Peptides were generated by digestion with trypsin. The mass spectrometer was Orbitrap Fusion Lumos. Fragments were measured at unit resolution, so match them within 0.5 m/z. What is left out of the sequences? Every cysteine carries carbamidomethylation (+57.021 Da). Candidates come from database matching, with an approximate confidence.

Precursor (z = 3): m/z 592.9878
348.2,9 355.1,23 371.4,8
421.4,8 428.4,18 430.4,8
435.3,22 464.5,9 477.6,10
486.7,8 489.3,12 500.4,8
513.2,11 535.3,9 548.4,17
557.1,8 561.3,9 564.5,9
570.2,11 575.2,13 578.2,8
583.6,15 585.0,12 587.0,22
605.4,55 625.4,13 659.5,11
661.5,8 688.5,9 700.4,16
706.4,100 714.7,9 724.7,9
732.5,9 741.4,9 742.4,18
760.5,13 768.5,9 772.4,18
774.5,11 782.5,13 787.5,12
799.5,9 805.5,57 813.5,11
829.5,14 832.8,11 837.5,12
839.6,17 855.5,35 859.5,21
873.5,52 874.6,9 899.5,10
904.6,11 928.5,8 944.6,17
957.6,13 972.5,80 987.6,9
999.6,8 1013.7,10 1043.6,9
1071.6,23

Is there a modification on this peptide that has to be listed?
No.

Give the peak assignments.
y4 = 348.2; y5 = 435.3; b8++ = 486.7; y6 = 548.4; b10++ = 587.0; y7 = 605.4; b5 = 625.4; y8 = 706.4; b6 = 772.4; b15++ or y9-H2O = 787.5; y9 = 805.5; b7-H2O = 855.5; b7 = 873.5; b7 13C = 874.6; y10 = 904.6; b8 = 972.5; b9 = 1071.6

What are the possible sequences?
* IPREEFTVVTGLSGSGK (very high, 99%)

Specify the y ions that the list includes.
y4, y5, y6, y7, y8, y9 and y10.

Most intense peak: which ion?
What appears at m/z 706.4 is y8, namely the last 8 residues (TGLSGSGK), charge 1+.

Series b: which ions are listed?
b5, b6, b7, b8, b9 and b10.